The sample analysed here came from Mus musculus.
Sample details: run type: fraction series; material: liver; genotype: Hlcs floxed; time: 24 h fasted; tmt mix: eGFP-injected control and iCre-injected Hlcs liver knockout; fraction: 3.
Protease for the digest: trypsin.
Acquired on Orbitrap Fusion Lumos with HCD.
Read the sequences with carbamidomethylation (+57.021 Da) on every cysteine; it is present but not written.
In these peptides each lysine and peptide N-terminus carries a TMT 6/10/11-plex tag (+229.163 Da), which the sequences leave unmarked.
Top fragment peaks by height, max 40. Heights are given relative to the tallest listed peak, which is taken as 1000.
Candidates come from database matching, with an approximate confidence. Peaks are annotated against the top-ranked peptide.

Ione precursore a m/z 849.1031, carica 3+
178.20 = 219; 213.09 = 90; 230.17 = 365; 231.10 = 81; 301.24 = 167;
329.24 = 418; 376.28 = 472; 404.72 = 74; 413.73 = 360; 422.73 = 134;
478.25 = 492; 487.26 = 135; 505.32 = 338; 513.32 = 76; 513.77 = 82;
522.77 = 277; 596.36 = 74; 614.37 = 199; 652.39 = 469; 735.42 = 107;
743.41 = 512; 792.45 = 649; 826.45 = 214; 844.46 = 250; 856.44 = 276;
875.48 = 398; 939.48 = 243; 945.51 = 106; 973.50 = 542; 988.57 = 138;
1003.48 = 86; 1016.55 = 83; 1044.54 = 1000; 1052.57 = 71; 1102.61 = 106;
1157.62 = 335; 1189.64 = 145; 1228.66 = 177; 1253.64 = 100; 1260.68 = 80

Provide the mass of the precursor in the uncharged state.
Take the m/z, subtract 1.00728, multiply what remains by 3, and you get 2544.287 Da.

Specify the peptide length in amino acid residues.
Its length is 19 residues.

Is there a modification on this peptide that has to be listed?
Yes. To report: oxidation on M14 and oxidation on M16.

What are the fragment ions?
376.28: y1 +K
505.32: y2 +E
652.39: y3 +F
856.44: y5 +GM(+15.99)
1003.48: y6 +M(+15.99)
329.24: b1 +V
513.32: b3 +PS
614.37: b4 +T
743.41: b5 +E
844.46: b6 +T
973.50: b7 +E
1044.54: b8 +A
1157.62: b9 +L
1228.66: b10 +A
735.42: y4-CH4SO
792.45: y5-CH4SO
939.48: y6-CH4SO
1052.57: y7-CH4SO
1253.64: y9-CH4SO
596.36: b4-H2O
826.45: b6-H2O
301.24: a1
945.51: a7
1016.55: a8
213.09: int TE-H2O
231.10: int TE
230.17: whole tag

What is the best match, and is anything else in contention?
VPSTETEALASNLM(+15.99)GM(+15.99)FEK (confidence 99%)

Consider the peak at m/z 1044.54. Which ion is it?
Ion: b8. m/z: 1044.54. Corresponds to the first 8 residues (VPSTETEA), charge 1+.

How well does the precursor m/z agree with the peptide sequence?
The error is +0.7 ppm, given a calculated m/z of 849.1025.